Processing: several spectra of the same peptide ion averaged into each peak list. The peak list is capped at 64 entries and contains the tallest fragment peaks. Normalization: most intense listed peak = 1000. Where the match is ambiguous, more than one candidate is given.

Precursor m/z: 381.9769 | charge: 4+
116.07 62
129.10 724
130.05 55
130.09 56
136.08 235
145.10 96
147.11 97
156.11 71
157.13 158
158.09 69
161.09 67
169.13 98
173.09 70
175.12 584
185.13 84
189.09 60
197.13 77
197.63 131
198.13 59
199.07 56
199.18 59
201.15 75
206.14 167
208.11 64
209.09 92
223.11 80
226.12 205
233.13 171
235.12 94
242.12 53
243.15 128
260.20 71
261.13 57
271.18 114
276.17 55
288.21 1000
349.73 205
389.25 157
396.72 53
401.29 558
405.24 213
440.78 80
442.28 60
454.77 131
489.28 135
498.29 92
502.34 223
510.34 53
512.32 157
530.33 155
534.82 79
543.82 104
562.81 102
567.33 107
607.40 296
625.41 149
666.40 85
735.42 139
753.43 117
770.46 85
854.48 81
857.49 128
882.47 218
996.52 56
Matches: {"KNPVVRDVSEIIR": "almost certain, 99%"}
Calculated mass: 1523.8784 Da
Fragment assignments:
175.12	y1
288.21	y2
401.29	y3
201.15	y3(2+)
530.33	y4
543.82	y9(2+)
243.15	b2
405.24	b7(2+)
454.77	b8(2+)
498.29	b9(2+)
562.81	b10(2+)
158.09	y1-17
271.18	y2-17
512.32	y4-18
534.82	y9-18(2+)
226.12	b2-17
396.72	b7-17(2+)
489.28	b9-18(2+)
169.13	int PV-28
197.13	int PV
567.33	int PVVRD
666.40	int PVVRDV

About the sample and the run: Species of origin: Escherichia coli. MS2 fragmentation method: HCD.